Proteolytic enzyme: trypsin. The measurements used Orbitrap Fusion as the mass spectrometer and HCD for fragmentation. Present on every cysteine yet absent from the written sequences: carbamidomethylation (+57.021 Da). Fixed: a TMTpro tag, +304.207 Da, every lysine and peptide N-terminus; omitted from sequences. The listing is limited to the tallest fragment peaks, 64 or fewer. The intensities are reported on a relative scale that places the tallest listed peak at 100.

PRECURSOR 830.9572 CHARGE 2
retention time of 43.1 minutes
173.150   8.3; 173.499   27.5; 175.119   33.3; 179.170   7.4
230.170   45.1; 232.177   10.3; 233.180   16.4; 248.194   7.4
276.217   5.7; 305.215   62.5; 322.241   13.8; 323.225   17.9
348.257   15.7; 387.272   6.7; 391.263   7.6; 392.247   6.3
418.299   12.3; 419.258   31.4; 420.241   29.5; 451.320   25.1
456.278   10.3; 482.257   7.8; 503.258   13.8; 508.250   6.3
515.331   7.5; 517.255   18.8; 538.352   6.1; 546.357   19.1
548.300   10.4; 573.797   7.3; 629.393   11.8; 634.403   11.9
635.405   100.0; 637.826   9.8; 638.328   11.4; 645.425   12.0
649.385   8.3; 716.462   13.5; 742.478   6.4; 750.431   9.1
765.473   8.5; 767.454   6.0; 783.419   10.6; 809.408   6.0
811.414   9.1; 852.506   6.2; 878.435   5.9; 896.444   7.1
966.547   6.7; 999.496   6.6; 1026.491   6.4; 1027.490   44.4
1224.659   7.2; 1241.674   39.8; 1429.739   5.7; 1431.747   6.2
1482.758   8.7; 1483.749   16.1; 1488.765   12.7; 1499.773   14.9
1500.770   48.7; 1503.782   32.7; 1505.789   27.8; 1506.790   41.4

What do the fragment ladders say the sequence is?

Precursor neutral mass is 1659.900 Da (m/z 830.9572, charge state 2+).

y ladder (C-terminus first), start = water + proton (19.018):
y1 175.119: +156.101 = R
y3 387.272: +212.153 = a gap (could be L/I + V, in either order)
y4 515.331: +128.059 = Q
y6 765.473: +250.142 = a gap (could be H + L/I, in either order)
y7 852.506: +87.033 = S
y8 966.547: +114.041 = N
y10 1241.674: +275.127 = a gap (could be F + Q, in either order)
Delta mass, final y ion to intact peptide (MH+): 419.23 = D with the terminal +304.21

b-ion ladder, read starting at the N-terminus, from a single proton (1.007):
b1 420.241: +419.234 = D with the terminal +304.21
b2 548.300: +128.059 = Q
b4 809.408: +261.108 = a gap (could be F + N, in either order)
b5 896.444: +87.036 = S

b 548.300 plus y 966.547 differs from the neutral mass plus two protons by 147.07 = F

Partial sequence: DQFNS<250.142>Q<212.153>R.

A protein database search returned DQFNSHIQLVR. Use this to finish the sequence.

Gap 250.142 -> HI (250.143)
Gap 212.153 -> LV (212.152)
Whole peptide: calculated 1659.902 Da, measured 1659.900.

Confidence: 0.99
Matched peaks: 175.119 y1+, 387.272 y3+, 515.331 y4+, 765.473 y6+, 852.506 y7+, 966.547 y8+, 1241.674 y10+, 420.241 b1+, 548.300 b2+, 809.408 b4+, 896.444 b5+, 517.255 b6++, 573.797 b7++, 637.826 b8++, 1224.659 y10-NH3+, 878.435 b5-H2O+, 508.250 b6-H2O++, 392.247 a1+, 305.215 tag ion, 638.328 b8++ isotope